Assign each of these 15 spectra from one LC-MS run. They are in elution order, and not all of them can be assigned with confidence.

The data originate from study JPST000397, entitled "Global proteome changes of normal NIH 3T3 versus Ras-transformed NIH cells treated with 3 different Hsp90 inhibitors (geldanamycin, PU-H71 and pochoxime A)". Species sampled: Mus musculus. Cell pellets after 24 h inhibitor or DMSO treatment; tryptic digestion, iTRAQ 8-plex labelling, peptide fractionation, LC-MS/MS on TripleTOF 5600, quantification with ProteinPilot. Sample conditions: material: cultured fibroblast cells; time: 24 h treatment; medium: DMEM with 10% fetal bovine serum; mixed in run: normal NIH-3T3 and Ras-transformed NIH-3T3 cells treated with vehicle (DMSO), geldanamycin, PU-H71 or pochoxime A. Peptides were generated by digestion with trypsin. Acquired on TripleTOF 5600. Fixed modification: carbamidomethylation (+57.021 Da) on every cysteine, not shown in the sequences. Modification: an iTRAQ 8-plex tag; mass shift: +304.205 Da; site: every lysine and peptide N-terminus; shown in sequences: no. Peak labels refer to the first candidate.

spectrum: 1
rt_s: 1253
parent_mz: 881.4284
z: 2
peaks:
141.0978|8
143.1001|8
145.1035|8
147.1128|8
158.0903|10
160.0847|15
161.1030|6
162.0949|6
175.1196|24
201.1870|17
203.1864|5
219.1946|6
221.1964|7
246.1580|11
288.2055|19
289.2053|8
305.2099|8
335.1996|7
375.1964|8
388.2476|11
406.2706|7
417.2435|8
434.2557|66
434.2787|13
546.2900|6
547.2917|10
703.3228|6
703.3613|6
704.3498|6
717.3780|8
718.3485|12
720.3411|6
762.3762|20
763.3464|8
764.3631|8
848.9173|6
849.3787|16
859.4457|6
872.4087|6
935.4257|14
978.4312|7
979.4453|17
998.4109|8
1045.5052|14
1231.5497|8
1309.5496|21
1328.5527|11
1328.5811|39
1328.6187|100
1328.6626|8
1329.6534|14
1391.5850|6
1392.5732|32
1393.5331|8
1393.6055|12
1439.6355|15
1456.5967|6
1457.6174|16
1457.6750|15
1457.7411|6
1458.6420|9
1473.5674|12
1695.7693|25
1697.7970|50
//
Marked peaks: y14 1328.6187; b1 434.2557; y1 175.1196; y11 1045.5052; y2 246.1580; y1-NH3 158.0903; y3 375.1964; b4 717.3780; y13 1231.5497; b6 859.4457
Peptide: EPGEAAAEGAAEEAR, 0.99

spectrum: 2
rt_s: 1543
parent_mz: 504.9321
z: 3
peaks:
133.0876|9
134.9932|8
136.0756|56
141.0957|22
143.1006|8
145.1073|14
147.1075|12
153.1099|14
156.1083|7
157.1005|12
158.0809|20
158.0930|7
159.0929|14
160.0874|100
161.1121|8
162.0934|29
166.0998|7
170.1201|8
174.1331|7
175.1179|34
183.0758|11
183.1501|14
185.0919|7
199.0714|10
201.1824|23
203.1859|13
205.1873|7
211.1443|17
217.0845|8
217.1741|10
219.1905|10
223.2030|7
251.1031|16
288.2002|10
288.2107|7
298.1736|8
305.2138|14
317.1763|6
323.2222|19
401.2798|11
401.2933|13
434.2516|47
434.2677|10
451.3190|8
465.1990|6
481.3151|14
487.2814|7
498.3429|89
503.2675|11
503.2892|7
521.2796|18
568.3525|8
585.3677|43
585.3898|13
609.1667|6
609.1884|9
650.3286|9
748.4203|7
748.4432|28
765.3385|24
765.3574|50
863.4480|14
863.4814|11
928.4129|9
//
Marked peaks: y4 498.3429; imm(Y) 136.0756; b4 765.3574; b1 434.2516; y5 585.3677; y1 175.1179; y6 748.4432; b2 521.2796; int(PL) 211.1443; int(YS) 251.1031; y7 863.4480; y4-NH3 481.3151; y3 401.2933; b2-H2O 503.2675; y2 288.2002; b3 650.3286; b5 928.4129; y5-NH3 568.3525; int(SPL) 298.1736; int(SP) 185.0919; y1-NH3 158.0930
Peptide: ESEDYSPLIR, 0.99

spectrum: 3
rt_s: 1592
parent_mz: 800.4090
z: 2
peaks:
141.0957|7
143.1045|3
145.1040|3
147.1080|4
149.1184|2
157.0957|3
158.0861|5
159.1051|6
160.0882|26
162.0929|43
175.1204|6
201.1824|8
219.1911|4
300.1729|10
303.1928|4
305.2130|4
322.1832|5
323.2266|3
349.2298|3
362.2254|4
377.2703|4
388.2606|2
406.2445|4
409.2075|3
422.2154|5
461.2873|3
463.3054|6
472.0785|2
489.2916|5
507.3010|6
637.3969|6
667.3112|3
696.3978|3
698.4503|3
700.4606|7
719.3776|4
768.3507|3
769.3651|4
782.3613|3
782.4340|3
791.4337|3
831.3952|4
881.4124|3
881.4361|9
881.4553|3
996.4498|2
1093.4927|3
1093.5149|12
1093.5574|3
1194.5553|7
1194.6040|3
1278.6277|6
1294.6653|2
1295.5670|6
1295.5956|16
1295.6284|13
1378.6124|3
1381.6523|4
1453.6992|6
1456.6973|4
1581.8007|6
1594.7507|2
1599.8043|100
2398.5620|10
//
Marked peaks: precursor 1599.8043; y9 1093.5149; y7 881.4361; y10 1194.5553; b9 1278.6277; b2 507.3010; y1 175.1204; y2 322.1832; b2-H2O 489.2916; b4 719.3776; cleaved tag 305.2130; y6 768.3507; y5 667.3112; y8 996.4498
Peptide: TTPDLTSEEFR, 0.90

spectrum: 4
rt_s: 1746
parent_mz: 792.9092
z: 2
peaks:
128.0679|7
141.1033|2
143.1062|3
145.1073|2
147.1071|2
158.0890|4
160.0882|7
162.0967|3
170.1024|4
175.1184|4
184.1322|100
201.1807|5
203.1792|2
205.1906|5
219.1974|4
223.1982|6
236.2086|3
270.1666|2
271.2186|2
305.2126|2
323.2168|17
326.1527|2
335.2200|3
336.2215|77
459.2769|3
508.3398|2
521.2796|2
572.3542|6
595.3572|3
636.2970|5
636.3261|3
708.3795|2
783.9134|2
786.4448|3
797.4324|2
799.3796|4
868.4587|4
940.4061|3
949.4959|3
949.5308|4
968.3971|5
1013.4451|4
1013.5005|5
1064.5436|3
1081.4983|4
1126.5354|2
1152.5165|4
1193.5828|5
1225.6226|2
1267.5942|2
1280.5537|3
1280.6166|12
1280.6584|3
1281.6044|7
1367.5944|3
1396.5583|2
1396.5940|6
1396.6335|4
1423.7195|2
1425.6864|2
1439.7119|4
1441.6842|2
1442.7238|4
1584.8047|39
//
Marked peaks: precursor 1584.8047; y5 572.3542; y10 1193.5828; y1 175.1184; b4 799.3796; b3 636.3261; y7 786.4448; y8 949.4959; y9 1064.5436; b8 1225.6226; b7 1126.5354; b2 521.2796; precursor-H2O(2+) 783.9134; cleaved tag 305.2126
Peptide: SEDYVDIVQGR, 0.90

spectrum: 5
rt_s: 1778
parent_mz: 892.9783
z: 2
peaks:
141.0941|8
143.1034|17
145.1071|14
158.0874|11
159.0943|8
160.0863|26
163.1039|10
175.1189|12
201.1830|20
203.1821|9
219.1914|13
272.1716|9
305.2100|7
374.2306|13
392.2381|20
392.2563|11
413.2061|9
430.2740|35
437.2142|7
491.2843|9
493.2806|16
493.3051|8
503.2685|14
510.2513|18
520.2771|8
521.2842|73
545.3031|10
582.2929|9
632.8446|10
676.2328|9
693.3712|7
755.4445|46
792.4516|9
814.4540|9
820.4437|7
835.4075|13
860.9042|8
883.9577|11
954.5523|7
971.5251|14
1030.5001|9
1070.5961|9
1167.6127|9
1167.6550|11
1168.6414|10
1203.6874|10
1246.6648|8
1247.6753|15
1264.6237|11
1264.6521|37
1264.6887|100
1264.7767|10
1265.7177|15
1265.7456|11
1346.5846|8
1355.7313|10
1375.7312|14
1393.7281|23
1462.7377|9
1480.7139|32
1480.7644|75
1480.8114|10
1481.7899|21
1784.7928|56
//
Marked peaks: y12 1264.6887; b2 521.2842; y7 755.4445; y4 430.2740; y13 1393.7281; b1 392.2381; int(PPVSE) 510.2513; y12-NH3 1247.6753; b2-H2O 503.2685; y9 971.5251; y13-H2O 1375.7312; y1 175.1189; y11 1167.6550; y5 545.3031; y12(2+) 632.8446; y10 1070.5961; b5 814.4540; y12-H2O 1246.6648; cleaved tag 305.2100
Peptide: SEPPVSEPLDVVGR, 0.90

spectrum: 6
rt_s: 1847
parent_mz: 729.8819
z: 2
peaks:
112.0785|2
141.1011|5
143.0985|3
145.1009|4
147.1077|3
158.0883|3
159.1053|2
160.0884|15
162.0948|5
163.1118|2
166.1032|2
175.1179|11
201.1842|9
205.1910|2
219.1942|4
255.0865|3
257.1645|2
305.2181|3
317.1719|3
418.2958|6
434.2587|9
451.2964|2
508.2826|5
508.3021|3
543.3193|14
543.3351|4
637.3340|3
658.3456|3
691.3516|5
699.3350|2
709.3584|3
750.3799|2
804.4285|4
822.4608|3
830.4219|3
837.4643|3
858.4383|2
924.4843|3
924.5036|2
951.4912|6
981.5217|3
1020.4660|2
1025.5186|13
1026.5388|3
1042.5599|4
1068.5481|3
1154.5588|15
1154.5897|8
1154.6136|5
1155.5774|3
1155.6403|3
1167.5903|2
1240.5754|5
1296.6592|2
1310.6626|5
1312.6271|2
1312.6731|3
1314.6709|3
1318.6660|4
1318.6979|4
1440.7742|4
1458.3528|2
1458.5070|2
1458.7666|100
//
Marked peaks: precursor 1458.7666; y9 1025.5186; y1 175.1179; b1 434.2587; b6 951.4912; b4-H2O 691.3516; y4 508.2826; b5-H2O 804.4285; y5 637.3340; b4 709.3584; b5 822.4608; y8 924.4843; b8-H2O 1167.5903; y2-NH3 257.1645
Peptide: ETSSLESFVR, 0.90

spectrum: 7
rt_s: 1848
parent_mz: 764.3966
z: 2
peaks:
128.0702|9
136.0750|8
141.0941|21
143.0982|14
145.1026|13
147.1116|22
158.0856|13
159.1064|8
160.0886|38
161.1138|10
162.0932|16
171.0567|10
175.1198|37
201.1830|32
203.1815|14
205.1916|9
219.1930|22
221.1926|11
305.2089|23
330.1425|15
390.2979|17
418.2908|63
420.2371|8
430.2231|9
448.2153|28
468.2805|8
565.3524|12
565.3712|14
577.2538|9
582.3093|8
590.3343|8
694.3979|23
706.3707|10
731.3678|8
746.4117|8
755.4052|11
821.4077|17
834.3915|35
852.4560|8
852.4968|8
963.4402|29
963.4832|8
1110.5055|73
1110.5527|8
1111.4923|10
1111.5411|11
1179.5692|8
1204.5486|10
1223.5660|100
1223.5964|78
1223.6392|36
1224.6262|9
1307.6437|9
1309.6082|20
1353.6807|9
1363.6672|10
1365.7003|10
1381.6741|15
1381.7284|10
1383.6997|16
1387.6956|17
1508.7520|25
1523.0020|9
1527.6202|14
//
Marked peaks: y10 1110.5055; b1 418.2908; y1 175.1198; y8 834.3915; y9 963.4402; y4 448.2153; b3 694.3979; a1 390.2979; y3-NH3 330.1425; b2 565.3712; precursor-H2O(2+) 755.4052; b10 1353.6807; y5 577.2538
Peptide: LFEASVETGDR, 0.99

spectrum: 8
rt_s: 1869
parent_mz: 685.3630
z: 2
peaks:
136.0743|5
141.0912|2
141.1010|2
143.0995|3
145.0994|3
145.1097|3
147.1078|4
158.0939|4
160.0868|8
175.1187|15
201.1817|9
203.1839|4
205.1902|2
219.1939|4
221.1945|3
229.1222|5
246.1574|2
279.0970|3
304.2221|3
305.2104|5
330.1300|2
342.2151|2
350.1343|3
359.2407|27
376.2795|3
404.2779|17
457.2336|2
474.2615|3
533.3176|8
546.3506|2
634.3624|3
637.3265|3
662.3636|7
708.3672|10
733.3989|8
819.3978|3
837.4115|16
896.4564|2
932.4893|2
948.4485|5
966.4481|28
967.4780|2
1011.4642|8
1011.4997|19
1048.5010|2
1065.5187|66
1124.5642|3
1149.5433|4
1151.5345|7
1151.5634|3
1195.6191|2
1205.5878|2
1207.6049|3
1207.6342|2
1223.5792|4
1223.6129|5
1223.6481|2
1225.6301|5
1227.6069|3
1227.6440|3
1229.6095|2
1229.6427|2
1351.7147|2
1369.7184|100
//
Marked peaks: precursor 1369.7184; y8 966.4481; y3 359.2407; b6 1011.4997; b1 404.2779; y7 837.4115; y1 175.1187; y6 708.3672; b4 733.3989; b2 533.3176; b3 662.3636; cleaved tag 305.2104; y8-H2O 948.4485; y4-NH3(2+) 229.1222; imm(Y) 136.0743; y1-NH3 158.0939; int(AYD) 350.1343; y5 637.3265; a3 634.3624; int(YD) 279.0970; y7-H2O 819.3978; b7 1124.5642; a1 376.2795; y4 474.2615; y2 246.1574; int(EEA) 330.1300; b5 896.4564; b8 1195.6191; y4-NH3 457.2336; y3-NH3 342.2151
Peptide: VEEAYDLAR, 0.99

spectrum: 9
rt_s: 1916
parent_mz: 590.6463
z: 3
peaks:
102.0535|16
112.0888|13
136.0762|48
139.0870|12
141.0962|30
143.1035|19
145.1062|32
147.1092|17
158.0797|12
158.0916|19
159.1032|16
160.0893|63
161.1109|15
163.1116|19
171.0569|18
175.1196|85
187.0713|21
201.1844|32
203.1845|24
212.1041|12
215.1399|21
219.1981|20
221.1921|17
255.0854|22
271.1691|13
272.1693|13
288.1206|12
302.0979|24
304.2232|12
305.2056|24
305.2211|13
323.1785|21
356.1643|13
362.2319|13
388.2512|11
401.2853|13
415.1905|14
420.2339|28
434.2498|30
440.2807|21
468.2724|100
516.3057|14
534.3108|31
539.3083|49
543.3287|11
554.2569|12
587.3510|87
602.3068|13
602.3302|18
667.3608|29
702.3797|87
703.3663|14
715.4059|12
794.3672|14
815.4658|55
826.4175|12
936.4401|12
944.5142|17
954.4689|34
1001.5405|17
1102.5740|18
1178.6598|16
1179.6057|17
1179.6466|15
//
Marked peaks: y1 175.1196; imm(Y) 136.0762; b5 954.4689; b2 534.3108; y1-NH3 158.0916; y5 602.3302; y8 944.5142; imm(E) 102.0535; b2-H2O 516.3057; b4 826.4175; y6 715.4059
Peptide: TQYEQTLAELNR, 0.90 / YAQTGEIDGELLR selected as M+1, 0.10
Another sequence also explains some of the peaks.

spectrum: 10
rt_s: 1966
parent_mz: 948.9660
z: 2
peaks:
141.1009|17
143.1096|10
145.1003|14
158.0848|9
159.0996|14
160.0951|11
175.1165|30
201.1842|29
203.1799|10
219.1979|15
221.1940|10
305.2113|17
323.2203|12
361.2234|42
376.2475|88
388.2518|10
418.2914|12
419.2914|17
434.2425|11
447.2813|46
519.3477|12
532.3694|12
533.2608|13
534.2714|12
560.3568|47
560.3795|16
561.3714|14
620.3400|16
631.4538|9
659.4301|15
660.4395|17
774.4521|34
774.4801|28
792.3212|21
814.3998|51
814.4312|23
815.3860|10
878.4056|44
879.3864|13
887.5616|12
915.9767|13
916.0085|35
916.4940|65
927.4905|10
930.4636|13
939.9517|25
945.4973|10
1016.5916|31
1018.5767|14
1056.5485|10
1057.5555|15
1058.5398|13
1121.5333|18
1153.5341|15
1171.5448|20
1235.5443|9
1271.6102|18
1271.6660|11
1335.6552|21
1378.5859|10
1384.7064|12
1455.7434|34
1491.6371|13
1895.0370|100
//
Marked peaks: y1 175.1165; precursor-H2O(2+) 939.9517; cleaved tag 305.2113; y12 1491.6371; b2 519.3477; y11 1378.5859
Peptide: TLTAEEAEEEWER, 0.55

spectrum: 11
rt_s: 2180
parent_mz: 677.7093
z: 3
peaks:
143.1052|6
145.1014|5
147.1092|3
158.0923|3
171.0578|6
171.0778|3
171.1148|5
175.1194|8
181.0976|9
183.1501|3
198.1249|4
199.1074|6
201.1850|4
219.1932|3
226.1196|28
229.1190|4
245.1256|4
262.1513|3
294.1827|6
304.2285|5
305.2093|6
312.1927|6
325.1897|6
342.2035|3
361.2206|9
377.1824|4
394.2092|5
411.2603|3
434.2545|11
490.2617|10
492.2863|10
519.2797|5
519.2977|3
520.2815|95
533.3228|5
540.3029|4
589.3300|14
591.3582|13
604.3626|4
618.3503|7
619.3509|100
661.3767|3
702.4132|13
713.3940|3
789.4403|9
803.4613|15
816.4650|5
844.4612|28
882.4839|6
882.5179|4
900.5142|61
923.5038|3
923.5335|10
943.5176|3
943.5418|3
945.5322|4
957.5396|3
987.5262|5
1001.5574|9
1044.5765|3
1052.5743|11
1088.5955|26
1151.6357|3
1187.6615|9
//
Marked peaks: b1 434.2545; y8-CH4SO 923.5335; b5 789.4403; y1 175.1194; b2 533.3228; y8 987.5262; b7 945.5322; b3 604.3626; y6-CH4SO 713.3940; y1-NH3 158.0923; b4 661.3767
Peptide: EVAGQVGVPLQDLM[+15.9949]VR, 0.90

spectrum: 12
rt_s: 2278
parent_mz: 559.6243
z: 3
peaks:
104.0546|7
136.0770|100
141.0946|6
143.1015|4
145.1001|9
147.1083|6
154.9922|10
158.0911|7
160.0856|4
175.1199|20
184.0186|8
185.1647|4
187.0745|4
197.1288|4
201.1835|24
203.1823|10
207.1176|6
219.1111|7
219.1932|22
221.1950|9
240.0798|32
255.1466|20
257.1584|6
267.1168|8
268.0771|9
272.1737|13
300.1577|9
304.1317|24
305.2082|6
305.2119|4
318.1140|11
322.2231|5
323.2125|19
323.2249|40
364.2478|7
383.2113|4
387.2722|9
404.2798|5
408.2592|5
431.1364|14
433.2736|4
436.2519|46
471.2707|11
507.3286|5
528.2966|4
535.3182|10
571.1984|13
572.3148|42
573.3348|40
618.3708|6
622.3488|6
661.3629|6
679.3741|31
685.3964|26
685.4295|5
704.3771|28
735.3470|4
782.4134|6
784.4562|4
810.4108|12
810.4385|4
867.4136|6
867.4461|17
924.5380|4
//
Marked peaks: imm(Y) 136.0770; b1 436.2519; y5 573.3348; b4 679.3741; y6 704.3771; y1 175.1199; y7 867.4461; b5 810.4108; int(MGE) 318.1140; b2 535.3182; int(GEL) 300.1577; y3 387.2722; imm(M) 104.0546; y1-NH3 158.0911; y2-NH3 257.1584; b3 622.3488; b4-H2O 661.3629; a2 507.3286; a1 408.2592; cleaved tag 305.2119
Peptide: MVSGMYMGELVR, 0.90

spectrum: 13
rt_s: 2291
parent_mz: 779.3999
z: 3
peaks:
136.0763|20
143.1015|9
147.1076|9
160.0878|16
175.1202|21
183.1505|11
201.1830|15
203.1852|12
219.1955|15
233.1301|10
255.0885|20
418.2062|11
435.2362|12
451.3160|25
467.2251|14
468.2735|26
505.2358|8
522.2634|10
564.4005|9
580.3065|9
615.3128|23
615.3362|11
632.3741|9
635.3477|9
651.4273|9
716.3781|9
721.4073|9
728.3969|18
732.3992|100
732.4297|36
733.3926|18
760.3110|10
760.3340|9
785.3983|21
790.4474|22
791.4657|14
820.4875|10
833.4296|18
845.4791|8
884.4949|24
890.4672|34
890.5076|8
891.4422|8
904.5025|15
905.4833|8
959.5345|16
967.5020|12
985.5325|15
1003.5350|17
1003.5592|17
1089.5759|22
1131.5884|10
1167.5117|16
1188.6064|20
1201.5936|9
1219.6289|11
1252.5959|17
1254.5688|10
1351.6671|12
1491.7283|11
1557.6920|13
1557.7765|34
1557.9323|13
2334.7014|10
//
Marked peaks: y6 732.3992; b1 468.2735; b5 884.4949; b2 615.3128; y1 175.1202; y11 1188.6064; imm(Y) 136.0763; b3 728.3969; y8 959.5345; b6 985.5325; y3 435.2362; y12 1351.6671; b11 1491.7283; y3-NH3 418.2062; b5-CH4SO 820.4875; y4 522.2634; y10 1131.5884; y5 635.3477; y4-NH3 505.2358; y7 845.4791
Peptide: YM[+15.9949]IGVTYGGDNIPLSPYR, 0.99

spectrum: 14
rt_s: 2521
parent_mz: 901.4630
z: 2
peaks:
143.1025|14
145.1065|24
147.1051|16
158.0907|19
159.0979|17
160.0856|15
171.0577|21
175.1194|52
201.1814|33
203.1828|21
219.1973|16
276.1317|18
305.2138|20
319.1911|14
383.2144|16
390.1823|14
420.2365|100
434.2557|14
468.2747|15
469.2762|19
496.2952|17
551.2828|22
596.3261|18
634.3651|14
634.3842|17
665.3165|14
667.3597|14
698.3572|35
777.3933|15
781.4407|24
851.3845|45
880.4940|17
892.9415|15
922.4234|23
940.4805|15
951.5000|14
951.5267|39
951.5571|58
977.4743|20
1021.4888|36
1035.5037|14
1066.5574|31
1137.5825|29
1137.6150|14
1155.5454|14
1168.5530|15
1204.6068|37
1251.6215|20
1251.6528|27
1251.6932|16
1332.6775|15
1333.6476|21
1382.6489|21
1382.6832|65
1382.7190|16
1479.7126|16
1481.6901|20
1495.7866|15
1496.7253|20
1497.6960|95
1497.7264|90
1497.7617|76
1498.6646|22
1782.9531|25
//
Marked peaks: b1 420.2365; b11-NH3 1497.6960; y12 1382.6832; y1 175.1194; b5 851.3845; y8 951.5267; b7 1021.4888; y9 1066.5574; y11 1251.6528; y6 781.4407; b6 922.4234; b2 551.2828; cleaved tag 305.2138; b11-H2O 1496.7253; y1-NH3 158.0907; int(FQ) 276.1317; y7 880.4940; b8 1168.5530; precursor-NH3(2+) 892.9415; y5 634.3651; b3 665.3165; y10 1137.6150
Peptide: DMNADAVFAFQLR, 0.99

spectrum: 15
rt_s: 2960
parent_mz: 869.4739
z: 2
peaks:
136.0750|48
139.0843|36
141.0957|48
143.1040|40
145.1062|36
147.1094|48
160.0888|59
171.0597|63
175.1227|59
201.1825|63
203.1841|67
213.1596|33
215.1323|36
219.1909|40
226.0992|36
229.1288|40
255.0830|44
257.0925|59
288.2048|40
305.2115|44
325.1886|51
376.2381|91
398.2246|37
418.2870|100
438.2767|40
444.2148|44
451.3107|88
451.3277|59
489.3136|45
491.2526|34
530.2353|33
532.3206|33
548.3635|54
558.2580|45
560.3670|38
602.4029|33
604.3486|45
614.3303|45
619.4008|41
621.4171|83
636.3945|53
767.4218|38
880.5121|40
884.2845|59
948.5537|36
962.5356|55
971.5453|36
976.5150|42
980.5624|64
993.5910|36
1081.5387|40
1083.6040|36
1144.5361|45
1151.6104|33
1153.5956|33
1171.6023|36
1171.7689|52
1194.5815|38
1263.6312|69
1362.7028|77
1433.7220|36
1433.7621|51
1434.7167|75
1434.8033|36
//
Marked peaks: y12 1362.7028; y11 1263.6312; imm(Y) 136.0750; y6 614.3303; cleaved tag 305.2115; y4 444.2148; b5 880.5121; b4 767.4218; b6 993.5910; y9 971.5453
Peptide: AVEYLLMGIPGDR, 0.90